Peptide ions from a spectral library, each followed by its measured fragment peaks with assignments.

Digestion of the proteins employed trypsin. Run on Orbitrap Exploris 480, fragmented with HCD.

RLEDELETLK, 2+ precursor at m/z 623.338
110.071 <91>
120.081 <46>
129.102 <646> [y1-H2O]
130.086 <546> [y1-NH3]
136.076 <50>
147.113 <974> [y1]
157.108 <47>
175.119 <60>
187.144 <82> [int(TL-CO)]
195.076 <55>
199.180 <34>
213.087 <103> [int(ET-H2O)]
215.139 <55> [int(TL)]
225.171 <27>
231.098 <32> [int(ET)]
242.186 <66> [y2-H2O]
243.134 <42> [int(LE)]
260.197 <383> [y2]
322.156 <28> [b5^2]
326.171 <53>
361.244 <319> [y3]
378.698 <46> [b6^2]
399.235 <82> [b3]
443.219 <73> [b7^2]
472.275 <28> [y4-H2O]
484.737 <75> [b8-H2O^2]
490.288 <73> [y4]
493.742 <88> [b8^2]
497.236 <36> [b4-NH3]
514.261 <438> [b4]
527.282 <62>
601.324 <49>
603.371 <75> [y5]
614.332 <223> [precursor-H2O^2]
614.829 <239> [precursor-NH3^2]
626.277 <39> [b5-NH3]
643.304 <579> [b5]
675.378 <30>
728.395 <77> [a6]
732.413 <111> [y6]
738.379 <27> [b6-H2O]
739.362 <45> [b6-NH3]
756.388 <631> [b6]
847.441 <29> [y7]
857.436 <213> [a7]
868.406 <78> [b7-NH3]
885.430 <999> [b7]
903.443 <29>
941.460 <39>
942.453 <240>
951.444 <31>
958.482 <276> [a8]
968.467 <521> [b8-H2O]
986.478 <847> [b8]
1027.544 <60>
1053.558 <40>
1054.550 <46>
1055.538 <99>
1071.568 <466> [a9]
1081.551 <75> [b9-H2O]
1089.570 <39> [y9]
1099.562 <372> [b9]
1116.589 <72>
1117.579 <88>
Match confidence: 0.99

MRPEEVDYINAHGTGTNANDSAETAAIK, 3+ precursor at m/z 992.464
110.071 <999> [H immonium]
110.276 <120>
110.313 <155>
110.350 <131>
129.102 <304> [y1-H2O]
130.086 <337> [y1-NH3]
136.076 <187> [Y immonium]
147.113 <671> [y1]
260.197 <458> [y2]
271.123 <448> [b2-NH3]
288.149 <382> [b2]
331.234 <345> [y3]
402.271 <220> [y4]
503.319 <327> [y5]
510.726 <141> [b8^2]
567.268 <149> [b9^2]
624.290 <135> [b10^2]
659.808 <177> [b11^2]
714.340 <270>
728.337 <343> [b12^2]
752.663 <125>
756.847 <395> [b13^2]
758.337 <118>
776.343 <127>
790.429 <293> [y8]
807.372 <333> [b14^2]
829.392 <378> [y17^2]
835.882 <166> [b15^2]
857.381 <895> [b7]
864.908 <130> [y18^2]
877.399 <174> [b16-H2O^2]
886.408 <143> [b16^2]
905.458 <126> [y9]
943.430 <309> [b17^2]
978.947 <405> [b18^2]
986.461 <564> [precursor-H2O^3]
1019.503 <209> [y10]
1020.439 <431> [b8]
1035.968 <206> [b19^2]
1060.005 <151> [y21^2]
1090.537 <165> [y11]
1093.481 <435> [b20^2]
1127.992 <143> [b21-H2O^2]
1133.529 <362> [b9]
1136.997 <201> [b21^2]
1163.510 <128> [b22-H2O^2]
1172.516 <286> [b22^2]
1204.581 <189> [y12]
1228.528 <116> [b23-NH3^2]
1237.039 <285> [b23^2]
1247.572 <334> [b10]
1278.555 <145> [b24-H2O^2]
1287.565 <129> [b24^2]
1290.614 <298> [a11]
1305.623 <139> [y13]
1314.075 <114> [b25-H2O^2]
1318.609 <847> [b11]
1323.080 <205> [b25^2]
1344.619 <233> [y26^2]
1358.599 <435> [b26^2]
1362.649 <289> [y14]
1455.668 <269> [b12]
1463.695 <178> [y15]
1520.718 <544> [y16]
Match confidence: 0.99

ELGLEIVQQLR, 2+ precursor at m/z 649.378
110.071 <85>
120.081 <154>
129.102 <81>
136.076 <103>
143.118 <210> [int(LG-CO)]
147.113 <33>
157.097 <40>
157.133 <42>
167.081 <53>
171.113 <168> [int(LG)]
173.128 <58>
175.119 <225> [y1]
185.092 <63>
189.123 <78>
197.128 <190>
199.108 <112>
201.124 <40>
212.103 <31>
215.139 <700> [a2]
225.124 <334> [b2-H2O]
227.103 <102>
228.134 <31> [int(VQ)]
243.134 <238> [b2]
254.150 <117>
266.150 <39>
282.145 <75> [b3-H2O]
288.203 <95> [y2]
298.140 <73>
300.156 <366> [b3]
367.234 <220>
372.706 <48>
373.208 <90>
381.712 <42>
385.244 <85> [a4]
395.229 <141> [b4-H2O]
399.233 <32> [y3-NH3]
411.223 <47>
413.240 <101> [b4]
416.262 <142> [y3]
454.236 <31>
463.243 <38>
524.269 <123> [b5-H2O]
527.292 <57> [y4-NH3]
530.743 <39>
542.282 <58> [b5]
544.320 <424> [y4]
546.279 <50>
580.275 <31>
626.363 <32> [y5-NH3]
643.388 <846> [y5]
661.368 <41>
686.419 <51>
744.403 <42>
756.472 <830> [y6]
762.413 <44>
867.504 <98> [y7-H2O]
885.514 <999> [y7]
897.511 <39>
907.466 <42>
925.478 <67>
998.598 <146> [y8]
1055.620 <754> [y9]
1091.550 <53>
1109.562 <35>
Match confidence: 0.99